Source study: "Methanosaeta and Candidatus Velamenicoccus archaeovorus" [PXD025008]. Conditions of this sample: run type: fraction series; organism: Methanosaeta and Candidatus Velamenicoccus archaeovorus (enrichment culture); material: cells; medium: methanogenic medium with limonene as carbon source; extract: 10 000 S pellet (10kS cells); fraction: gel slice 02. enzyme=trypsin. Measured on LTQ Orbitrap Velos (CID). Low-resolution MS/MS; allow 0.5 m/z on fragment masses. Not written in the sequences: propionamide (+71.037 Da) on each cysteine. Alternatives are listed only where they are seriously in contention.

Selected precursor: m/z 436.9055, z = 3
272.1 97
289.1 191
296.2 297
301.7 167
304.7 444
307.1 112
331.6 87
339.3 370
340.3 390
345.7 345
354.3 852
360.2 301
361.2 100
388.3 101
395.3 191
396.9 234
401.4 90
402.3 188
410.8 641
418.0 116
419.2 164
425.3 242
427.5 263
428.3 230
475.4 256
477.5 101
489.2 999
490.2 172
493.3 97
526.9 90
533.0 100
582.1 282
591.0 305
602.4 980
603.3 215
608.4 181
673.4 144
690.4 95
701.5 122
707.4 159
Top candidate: KQVHDVIEANR [99%]
Molecular formula: C55H93N19O18 | Calculated monoisotopic mass: 1307.6946 Da | Error: +0.1 ppm | Share of listed intensity explained: 62%
Peak assignments:
272.1 97 y2-NH3
289.1 191 y2
296.2 297 ?
301.7 167 y5²⁺
304.7 444 b5²⁺
307.1 112 ?
331.6 87 ?
339.3 370 b3-NH3
340.3 390 ?
345.7 345 ?
354.3 852 b6²⁺
360.2 301 y3
361.2 100 y3 isotope
388.3 101 ?
395.3 191 ?
396.9 234 ?
401.4 90 ?
402.3 188 ?
410.8 641 b7²⁺
418.0 116 ?
419.2 164 ?
425.3 242 ?
427.5 263 ?
428.3 230 ?
475.4 256 b8²⁺ or b4-H2O
477.5 101 y8²⁺
489.2 999 y4
490.2 172 y4 isotope
493.3 97 b4
526.9 90 y9²⁺
533.0 100 ?
582.1 282 ?
591.0 305 y10²⁺
602.4 980 y5
603.3 215 y5 isotope
608.4 181 ?
673.4 144 ?
690.4 95 ?
701.5 122 ?
707.4 159 b6